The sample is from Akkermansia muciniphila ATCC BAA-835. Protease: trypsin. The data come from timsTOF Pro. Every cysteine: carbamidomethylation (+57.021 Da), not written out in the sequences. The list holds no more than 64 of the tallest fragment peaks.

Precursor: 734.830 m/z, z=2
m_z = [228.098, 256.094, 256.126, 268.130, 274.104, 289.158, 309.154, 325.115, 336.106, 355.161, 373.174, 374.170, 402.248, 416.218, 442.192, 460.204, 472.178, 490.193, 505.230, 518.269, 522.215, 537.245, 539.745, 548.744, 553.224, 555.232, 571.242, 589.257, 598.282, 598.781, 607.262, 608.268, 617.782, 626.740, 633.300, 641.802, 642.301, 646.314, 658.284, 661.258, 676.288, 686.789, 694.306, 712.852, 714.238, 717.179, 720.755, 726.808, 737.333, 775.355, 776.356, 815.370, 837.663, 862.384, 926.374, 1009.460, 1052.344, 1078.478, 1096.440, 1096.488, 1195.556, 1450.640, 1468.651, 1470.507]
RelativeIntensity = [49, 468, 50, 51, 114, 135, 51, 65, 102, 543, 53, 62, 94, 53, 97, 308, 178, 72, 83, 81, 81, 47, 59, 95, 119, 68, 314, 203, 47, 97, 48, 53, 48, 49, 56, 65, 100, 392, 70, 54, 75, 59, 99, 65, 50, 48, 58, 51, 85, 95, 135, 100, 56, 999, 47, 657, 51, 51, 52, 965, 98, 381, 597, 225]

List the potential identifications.
  DASVSFSEEDINR [99%]

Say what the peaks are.
y2 (289.158), y3 (402.248), y5 (646.314), y6 (775.355), y7 (862.384), y8 (1009.460), y8²⁺ (505.230), y9 (1096.488), y9²⁺ (548.744), y10 (1195.556), y10²⁺ (598.282), y11²⁺ (641.802), b3 (274.104), b4 (373.174), b5 (460.204), b6 (607.262), b7 (694.306), y9-H2O (1078.478), y9-H2O²⁺ (539.745), b3-H2O (256.094), b4-H2O (355.161), b5-H2O (442.192), b6-H2O (589.257), b7-H2O (676.288), prec (1468.651), y11²⁺+i (642.301)

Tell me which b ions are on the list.
b3, b4, b5, b6 and b7.

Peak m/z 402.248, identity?
The ion at m/z 402.248 is y3, corresponding to the last 3 residues (INR), charge 1+.